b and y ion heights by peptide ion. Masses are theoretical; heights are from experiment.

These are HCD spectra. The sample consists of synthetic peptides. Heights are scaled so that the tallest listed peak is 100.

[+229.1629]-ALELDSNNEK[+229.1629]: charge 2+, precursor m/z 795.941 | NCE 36
1290.674(25) y9
1215.605(18) b9
1177.590(28) y8
1086.563(13) b8
1048.547(34) y7
972.520(12) b7
935.463(33) y6
858.477(11) b6
820.436(88) y5
771.445(100) b5
733.404(15) y4
656.418(26) b4
619.361(18) y3
543.334(81) b3
505.318(20) y2
414.291(47) b2
376.276(55) y1
301.207(75) b1

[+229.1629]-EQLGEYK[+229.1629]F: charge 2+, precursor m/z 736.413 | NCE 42
1113.614(4) y7
985.556(13) y6
949.483(20) b6
872.472(26) y5
815.450(6) y4
786.419(47) b5
686.407(36) y3
657.377(29) b4
600.355(37) b3
523.344(29) y2
487.271(99) b2
359.213(100) b1

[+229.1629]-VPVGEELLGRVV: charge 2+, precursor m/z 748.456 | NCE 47
1167.673(27) y11
1123.656(1) b9
1070.620(6) y10
971.552(12) y9
953.551(4) b7
914.531(1) y8
840.466(19) b6
785.488(10) y7
711.424(15) b5
656.445(15) y6
582.381(8) b4
543.361(8) y5
525.360(9) b3
430.277(14) y4
426.291(6) b2
393.248(1) y7^2+
373.256(8) y3
329.239(100) b1
217.155(9) y2
118.086(1) y1

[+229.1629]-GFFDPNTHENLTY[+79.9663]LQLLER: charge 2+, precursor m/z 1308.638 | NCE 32
1920.922(14) y15
1709.826(2) y13
1608.778(3) y12
1471.719(2) y11
1388.643(1) b10
1342.677(5) y10
1274.600(3) b9
1228.634(4) y9
1145.558(3) b8
1115.550(3) y8
1100.519(1) b16^2+
1043.977(3) b15^2+
1014.502(2) y7
1008.499(3) b7
979.948(2) b14^2+
960.964(6) y15^2+
907.451(3) b6
771.472(3) y6
751.367(1) b11^2+
696.355(100) b4
658.388(3) y5
581.328(7) b3
530.330(3) y4
434.260(5) b2
417.246(4) y3
304.162(3) y2
287.192(3) b1
175.119(9) y1

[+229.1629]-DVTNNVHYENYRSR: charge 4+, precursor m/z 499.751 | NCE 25
872.468(9) b6
773.399(29) b5
726.342(3) y11^2+
669.321(8) y10^2+
659.356(19) b4
651.320(3) b9^2+
612.299(13) y9^2+
562.765(100) y8^2+
551.269(1) y13^3+
545.313(9) b3
518.247(2) y12^3+
505.267(7) b7^2+
494.236(29) y7^2+
446.550(6) y10^3+
444.266(9) b2
412.704(3) y6^2+
408.535(6) y9^3+
375.513(21) y8^3+
348.183(4) y5^2+
345.197(3) b1
262.151(1) y2
175.119(2) y1

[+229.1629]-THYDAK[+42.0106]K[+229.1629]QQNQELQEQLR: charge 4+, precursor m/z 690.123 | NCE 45
1157.591(7) y9
1043.548(6) y8
987.510(5) b6
986.518(2) b12^2+
915.489(17) y7
857.967(2) b10^2+
817.404(15) b5
800.946(2) b9^2+
786.447(33) y6
746.367(47) b4
736.917(7) b8^2+
673.363(38) y5
672.887(20) b7^2+
631.340(12) b3
545.304(23) y4
534.300(2) b9^3+
494.258(8) b6^2+
491.614(6) b8^3+
468.277(97) b2
448.927(19) b7^3+
416.262(24) y3
409.206(9) b5^2+
373.687(100) b4^2+
331.218(50) b1
316.174(6) b3^2+
288.203(12) y2
234.642(19) b2^2+
175.119(46) y1

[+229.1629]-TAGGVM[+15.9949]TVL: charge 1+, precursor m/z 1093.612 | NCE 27
962.518(100) b8
863.449(47) b7
763.402(7) y8
762.402(39) b6
692.365(1) y7
615.366(93) b5
516.298(25) b4
479.253(4) y4
459.276(22) b3
402.255(49) b2
331.218(25) b1